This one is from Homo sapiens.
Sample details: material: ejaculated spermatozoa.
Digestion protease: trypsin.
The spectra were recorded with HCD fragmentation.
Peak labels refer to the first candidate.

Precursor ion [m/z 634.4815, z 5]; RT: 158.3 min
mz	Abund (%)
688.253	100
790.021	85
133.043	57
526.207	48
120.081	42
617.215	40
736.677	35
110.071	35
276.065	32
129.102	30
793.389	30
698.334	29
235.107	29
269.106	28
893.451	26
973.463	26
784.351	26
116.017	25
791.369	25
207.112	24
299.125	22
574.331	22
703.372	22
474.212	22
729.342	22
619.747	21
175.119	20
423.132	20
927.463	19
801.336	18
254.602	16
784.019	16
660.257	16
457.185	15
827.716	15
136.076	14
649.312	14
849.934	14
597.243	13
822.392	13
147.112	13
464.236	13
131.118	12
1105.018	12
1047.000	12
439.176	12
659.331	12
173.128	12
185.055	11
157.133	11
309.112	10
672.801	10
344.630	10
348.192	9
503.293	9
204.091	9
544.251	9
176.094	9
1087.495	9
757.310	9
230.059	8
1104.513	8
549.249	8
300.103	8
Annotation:
110.07: imm H
120.08: imm F
133.04: imm C(cam)
175.12: y(1)
269.11: b(2)
276.07: internal-C[Carbamidomethyl]D
300.10: b(5)-H2O++
309.11: b(5)++
344.63: b(6)++
423.13: internal-C[Carbamidomethyl]DF
439.18: b(4)-H2O
457.19: b(4)
464.24: y(8)++
503.29: y(4)
544.25: y(9)++
574.33: y(5)
617.22: b(5)
649.31: y(16)+++
660.26: a(6)
672.80: y(11)++
688.25: b(6)
698.33: y(17)+++
703.37: y(6)
729.34: y(12)++
736.68: y(18)+++
790.02: y(19)+++
793.39: y(13)++
801.34: b(7)
827.72: y(20)+++
849.93: y(14)++
893.45: y(15)++
927.46: y(8)
973.46: y(16)++
1047.00: y(17)++
1087.50: y(9)
1104.51: y(18)++
1105.02: y(18)++ 13C
Plausible peptides:
- HMSTC[Carbamidomethyl]ALC[Carbamidomethyl]DFC[Carbamidomethyl]SLKLEQC[Carbamidomethyl]HSEASLQR | 0.99
Mass error: -0.1 ppm | Bonds covered: 19 of 25 | From protein: Acrosin-binding protein (ACRBP, Q8NEB7) | Location: 368-393 | Species: Homo sapiens | Stretches of unproven order: H1-M2, S3-T4, E16-Q17, H19-S20, S23-Q25